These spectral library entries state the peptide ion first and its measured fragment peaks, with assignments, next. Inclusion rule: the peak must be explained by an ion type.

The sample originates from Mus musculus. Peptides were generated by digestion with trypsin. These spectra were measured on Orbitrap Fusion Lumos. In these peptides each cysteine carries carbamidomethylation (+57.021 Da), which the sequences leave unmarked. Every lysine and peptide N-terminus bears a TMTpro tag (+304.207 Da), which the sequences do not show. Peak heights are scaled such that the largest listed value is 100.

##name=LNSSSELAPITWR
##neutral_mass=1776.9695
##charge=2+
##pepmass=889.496
m/z,abundance,assignment
175.1201,75.6,y1
305.2160,100.0,whole tag
312.1906,26.3,internal PIT
344.1720,24.3,y2-17
390.3052,51.0,a1
418.3026,87.7,b1
445.2247,30.0,y3-17
532.3438,35.0,b2
672.3859,48.6,y5
726.3950,22.1,y6-17
743.4218,20.4,y6
856.5006,33.1,y7
922.4850,71.5,b6
1106.6095,32.6,b8
1107.6163,33.1,b8 iso1
1246.6520,19.8,y11
1360.6842,26.3,y12
END
Assignment confidence: 99%